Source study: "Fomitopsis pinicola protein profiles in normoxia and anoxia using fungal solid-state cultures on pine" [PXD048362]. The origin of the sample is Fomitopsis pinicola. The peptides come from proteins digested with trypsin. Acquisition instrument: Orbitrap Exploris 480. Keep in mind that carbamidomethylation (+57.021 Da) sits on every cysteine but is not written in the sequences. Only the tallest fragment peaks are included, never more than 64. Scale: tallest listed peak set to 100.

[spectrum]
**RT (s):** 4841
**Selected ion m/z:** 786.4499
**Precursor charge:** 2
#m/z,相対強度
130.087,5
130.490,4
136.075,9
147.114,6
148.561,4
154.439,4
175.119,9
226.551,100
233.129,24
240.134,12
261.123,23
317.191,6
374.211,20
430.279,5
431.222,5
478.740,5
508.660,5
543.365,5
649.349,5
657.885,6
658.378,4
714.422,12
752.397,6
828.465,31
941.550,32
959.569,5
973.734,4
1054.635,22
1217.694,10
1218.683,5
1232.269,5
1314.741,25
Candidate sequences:
1. GTVPYLLNGNILAAR - 0.99
Theoretical neutral mass: 1570.8831 Da | Precursor neutral mass: 1570.885 Da | Order not fixed by the main ion series: G1-V3, G9-N10
Fragment ions: Y immonium (136.075), y1 (175.119), PY-CO internal (233.129), b3-H2O (240.134), PY internal (261.123), y3 (317.191), y4 (430.279), y5 (543.365), y12^2+ (657.885), y7 (714.422), y8 (828.465), y9 (941.550), y10 (1054.635), y11 (1217.694), y12 (1314.741)